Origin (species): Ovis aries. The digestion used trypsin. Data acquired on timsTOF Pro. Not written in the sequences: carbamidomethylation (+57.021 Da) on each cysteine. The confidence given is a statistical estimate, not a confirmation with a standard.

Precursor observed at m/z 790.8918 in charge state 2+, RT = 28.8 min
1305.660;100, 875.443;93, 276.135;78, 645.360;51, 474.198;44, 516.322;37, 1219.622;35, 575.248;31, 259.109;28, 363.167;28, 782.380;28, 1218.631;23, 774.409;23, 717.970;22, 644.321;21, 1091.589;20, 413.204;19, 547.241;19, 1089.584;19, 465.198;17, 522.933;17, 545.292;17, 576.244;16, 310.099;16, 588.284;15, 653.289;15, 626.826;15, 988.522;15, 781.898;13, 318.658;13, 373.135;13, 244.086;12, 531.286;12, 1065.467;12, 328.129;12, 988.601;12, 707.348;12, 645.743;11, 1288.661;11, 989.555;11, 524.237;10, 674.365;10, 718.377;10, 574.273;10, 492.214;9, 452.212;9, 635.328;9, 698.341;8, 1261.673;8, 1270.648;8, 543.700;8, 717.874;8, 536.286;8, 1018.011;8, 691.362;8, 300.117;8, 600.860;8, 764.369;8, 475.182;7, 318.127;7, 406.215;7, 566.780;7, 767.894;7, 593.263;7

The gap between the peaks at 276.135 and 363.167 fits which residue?
Difference 87.032, in line with serine (S) (residue mass 87.032).

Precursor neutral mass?
Using (m/z − 1.00728) × 2, the mass is 1579.769 Da.

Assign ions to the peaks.
* 516.322 = y4
* 645.360 = y5
* 774.409 = y6
* 875.443 = y7
* 988.522 = y8
* 1089.584 = y9
* 545.292 = y9 2+
* 1218.631 = y10
* 1305.660 = y11
* 276.135 = b2
* 363.167 = b3
* 492.214 = b4
* 593.263 = b5
* 1065.467 = b9
* 536.286 = y9-H2O 2+
* 644.321 = y11-H2O 2+
* 259.109 = b2-NH3
* 474.198 = b4-H2O
* 475.182 = b4-NH3
* 575.248 = b5-H2O
* 576.244 = b5-NH3
* 781.898 = prec-H2O 2+
* 782.380 = prec-NH3 2+

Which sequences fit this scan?
#1 FQSETITEEELVR (prob. 0.99)

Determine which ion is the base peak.
The ion y11 gives the peak at m/z 1305.660; it corresponds to the last 11 residues (SETITEEELVR), charge 1+.

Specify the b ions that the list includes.
b2, b3, b4, b5 and b9.

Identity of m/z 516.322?
The peak at m/z 516.322 is y4: the last 4 residues (ELVR), charge 1+.

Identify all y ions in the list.
y4, y5, y6, y7, y8, y9, y10 and y11.